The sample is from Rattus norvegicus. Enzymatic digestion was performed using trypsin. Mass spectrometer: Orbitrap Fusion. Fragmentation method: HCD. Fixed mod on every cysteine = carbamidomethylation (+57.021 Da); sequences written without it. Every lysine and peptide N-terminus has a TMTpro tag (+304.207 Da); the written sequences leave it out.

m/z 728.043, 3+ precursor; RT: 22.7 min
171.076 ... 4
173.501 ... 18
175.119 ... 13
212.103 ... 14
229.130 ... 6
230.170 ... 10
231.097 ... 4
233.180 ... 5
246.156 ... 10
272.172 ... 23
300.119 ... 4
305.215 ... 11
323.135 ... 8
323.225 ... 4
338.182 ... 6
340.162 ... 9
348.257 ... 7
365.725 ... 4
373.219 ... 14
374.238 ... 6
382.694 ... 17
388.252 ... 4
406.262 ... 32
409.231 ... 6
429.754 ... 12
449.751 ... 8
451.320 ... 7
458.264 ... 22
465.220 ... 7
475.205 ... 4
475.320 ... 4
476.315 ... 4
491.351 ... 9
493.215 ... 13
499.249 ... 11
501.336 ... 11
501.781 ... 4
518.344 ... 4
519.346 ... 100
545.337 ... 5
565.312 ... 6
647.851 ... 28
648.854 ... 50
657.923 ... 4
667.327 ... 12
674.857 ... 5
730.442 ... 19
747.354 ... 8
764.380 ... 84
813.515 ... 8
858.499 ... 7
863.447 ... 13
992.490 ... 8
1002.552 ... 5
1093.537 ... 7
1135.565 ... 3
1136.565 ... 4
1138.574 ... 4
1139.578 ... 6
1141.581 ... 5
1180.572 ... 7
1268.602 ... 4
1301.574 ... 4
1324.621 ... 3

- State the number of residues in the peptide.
  Residues: 18.

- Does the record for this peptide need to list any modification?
  None.

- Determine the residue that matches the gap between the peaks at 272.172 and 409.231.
  With a residue mass of 137.059, histidine (H) matches the gap of 137.059.

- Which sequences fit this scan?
  TLPNQGSSTEVPGNSHPR - near certain

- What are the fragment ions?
  175.119 (y1), 212.103 (int PN), 231.097 (int TE), 272.172 (y2), 305.215 (intact tag), 340.162 (int PNQ), 382.694 (y7++), 406.262 (b1), 409.231 (y3), 491.351 (a2), 493.215 (int PGNSH), 501.336 (b2-H2O), 519.346 (b2), 667.327 (y6), 730.442 (b4), 747.354 (y7-NH3), 764.380 (y7), 858.499 (b5), 863.447 (y8), 992.490 (y9), 1002.552 (b7), 1093.537 (y10), 1180.572 (y11), 1324.621 (y13)

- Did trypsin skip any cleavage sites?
  It has none.